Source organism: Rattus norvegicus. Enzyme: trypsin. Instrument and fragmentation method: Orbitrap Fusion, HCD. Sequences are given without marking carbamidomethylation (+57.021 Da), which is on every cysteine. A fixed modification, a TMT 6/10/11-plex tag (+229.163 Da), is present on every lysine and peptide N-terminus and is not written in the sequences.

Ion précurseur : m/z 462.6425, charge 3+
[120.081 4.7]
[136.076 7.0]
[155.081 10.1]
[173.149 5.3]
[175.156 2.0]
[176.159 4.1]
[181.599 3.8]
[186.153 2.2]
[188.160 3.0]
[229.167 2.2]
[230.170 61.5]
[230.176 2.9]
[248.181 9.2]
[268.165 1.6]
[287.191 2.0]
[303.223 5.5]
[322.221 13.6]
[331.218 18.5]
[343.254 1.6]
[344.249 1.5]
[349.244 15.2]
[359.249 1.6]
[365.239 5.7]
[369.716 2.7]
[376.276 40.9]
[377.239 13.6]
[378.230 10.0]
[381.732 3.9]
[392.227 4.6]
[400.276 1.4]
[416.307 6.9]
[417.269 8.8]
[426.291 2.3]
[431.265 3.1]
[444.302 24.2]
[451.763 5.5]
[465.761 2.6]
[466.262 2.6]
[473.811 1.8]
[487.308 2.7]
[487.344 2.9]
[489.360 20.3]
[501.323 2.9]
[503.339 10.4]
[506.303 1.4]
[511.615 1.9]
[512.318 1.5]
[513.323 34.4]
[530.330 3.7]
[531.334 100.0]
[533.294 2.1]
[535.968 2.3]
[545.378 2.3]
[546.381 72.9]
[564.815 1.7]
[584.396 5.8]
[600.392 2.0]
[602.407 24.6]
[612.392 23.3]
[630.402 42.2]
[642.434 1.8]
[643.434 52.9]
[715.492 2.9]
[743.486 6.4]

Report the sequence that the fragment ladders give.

Precursor (3+) at m/z 462.6425: neutral mass 1384.906 Da.

From a start of water plus a proton (19.018), the y ions read from the C-terminal end:
y1 376.276: +357.258 = K(+229.16)
y2 489.360: +113.084 = L/I
y3 546.381: +57.021 = G
y4 643.434: +97.053 = P
From the final y ion to the whole peptide (MH+): 742.48 = a gap, not read here

b ladder, read from the N-terminal end, beginning with a proton (1.007):
b1 331.218: +330.211 = T with the terminal +229.16
b2 444.302: +113.084 = L/I
b3 531.334: +87.032 = S
b4 630.402: +99.068 = V
b5 743.486: +113.084 = L/I

Answer: the peptide is TISVIPGLK, with calculated mass 1384.906 Da. Telling L from I takes more than these masses.

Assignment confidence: 99%
Assignments:
531.334  b(3)
546.381  y(3)
230.170  tag ion
643.434  y(4)
630.402  b(4)
376.276  y(1)
513.323  b(3)-18
602.407  a(4)
444.302  b(2)
612.392  b(4)-18
489.360  y(2)
331.218  b(1)
322.221  y(4)^2
503.339  a(3)
155.081  int PG
416.307  a(2)
743.486  b(5)
303.223  a(1)
715.492  a(5)
426.291  b(2)-18
359.249  y(1)-17
268.165  int IPG